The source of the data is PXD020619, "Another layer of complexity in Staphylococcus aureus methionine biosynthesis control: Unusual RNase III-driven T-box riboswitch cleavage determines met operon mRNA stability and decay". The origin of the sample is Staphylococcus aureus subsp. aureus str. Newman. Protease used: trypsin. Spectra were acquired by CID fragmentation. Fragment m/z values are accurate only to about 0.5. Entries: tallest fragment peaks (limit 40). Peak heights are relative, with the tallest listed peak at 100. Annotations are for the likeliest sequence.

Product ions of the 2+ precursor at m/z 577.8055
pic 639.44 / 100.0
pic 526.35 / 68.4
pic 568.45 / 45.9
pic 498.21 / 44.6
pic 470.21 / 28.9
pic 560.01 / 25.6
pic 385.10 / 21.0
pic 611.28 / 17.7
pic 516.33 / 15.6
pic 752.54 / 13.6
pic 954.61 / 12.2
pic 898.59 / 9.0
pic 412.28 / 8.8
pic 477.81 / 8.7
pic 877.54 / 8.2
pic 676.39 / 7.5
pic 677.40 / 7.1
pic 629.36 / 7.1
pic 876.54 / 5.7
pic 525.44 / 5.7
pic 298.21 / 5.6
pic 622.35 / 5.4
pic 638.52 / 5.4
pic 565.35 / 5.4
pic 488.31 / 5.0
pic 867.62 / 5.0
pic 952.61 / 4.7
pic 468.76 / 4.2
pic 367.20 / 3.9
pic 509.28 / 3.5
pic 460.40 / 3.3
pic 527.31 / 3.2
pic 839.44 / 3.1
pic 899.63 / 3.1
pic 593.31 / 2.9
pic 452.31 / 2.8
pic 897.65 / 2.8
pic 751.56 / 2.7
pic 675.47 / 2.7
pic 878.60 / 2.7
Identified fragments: 298.21 y2 | 385.10 b4-H2O | 412.28 y3 | 477.81 y8++ | 488.31 a5 | 498.21 b5-H2O | 509.28 y4-NH3 | 516.33 b5 | 526.35 y4 | 527.31 y4 isotope | 568.45 precursor-H2O++ | 611.28 b6-H2O | 622.35 y5-NH3 | 629.36 b6 | 639.44 y5 | 752.54 y6 | 839.44 b8-H2O | 867.62 y7 | 952.61 b9-H2O | 954.61 y8
Matches:
1) EASDIINNLR[Label:13C(6)15N(4)]	0.99
Modified residues: a heavy SILAC label on R10
Calculated mass: 1153.5967 Da
Precursor mass error: -0.2 ppm
Protein match: HTH-type transcriptional regulator SarZ (sarZ, Q99RP3)
Protein positions: 126-135
Precursor neutral mass: 1153.596 Da